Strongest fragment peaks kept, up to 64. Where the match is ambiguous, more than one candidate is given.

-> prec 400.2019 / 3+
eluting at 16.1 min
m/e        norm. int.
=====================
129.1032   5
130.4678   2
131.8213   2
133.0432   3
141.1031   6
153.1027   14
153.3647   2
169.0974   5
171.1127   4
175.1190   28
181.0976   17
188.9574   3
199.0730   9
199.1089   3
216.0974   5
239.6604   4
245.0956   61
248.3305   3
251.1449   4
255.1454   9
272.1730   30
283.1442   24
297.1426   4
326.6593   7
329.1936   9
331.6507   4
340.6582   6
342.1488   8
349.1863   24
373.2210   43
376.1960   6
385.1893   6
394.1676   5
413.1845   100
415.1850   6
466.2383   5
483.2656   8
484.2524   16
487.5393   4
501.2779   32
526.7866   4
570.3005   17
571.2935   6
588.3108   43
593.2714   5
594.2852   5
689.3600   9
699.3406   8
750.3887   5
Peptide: PM(ox)PAPTSQTPR (very strong)
Theoretical neutral mass: 1197.5812 Da | Precursor error: +2.2 ppm | Intensity explained: 75% | Source protein: Ly6/PLAUR domain-containing protein 3 (LYPD3, O95274) | Residues: 271-281 | Observed mass: 1197.584 Da
Explained peaks: 141.1031 [int(PA-CO)], 169.0974 [int(PA)], 171.1127 [int(PT-CO)], 175.1190 [y1+], 181.0976 [b2-CH4SO+], 199.1089 [int(PT)], 216.0974 [int(SQ)], 245.0956 [b2+], 251.1449 [y4++], 255.1454 [y2-NH3+], 272.1730 [y2+], 342.1488 [b3+], 349.1863 [b4-CH4SO+], 373.2210 [y3+], 385.1893 [a4+], 413.1845 [b4+], 483.2656 [y4-H2O+], 484.2524 [y4-NH3+], 501.2779 [y4+], 570.3005 [y5-H2O+], 588.3108 [y5+], 593.2714 [b6-H2O+], 689.3600 [y6+]

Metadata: The sample derives from Homo sapiens. Peptides were produced with trypsin as the protease. Fragmented using HCD.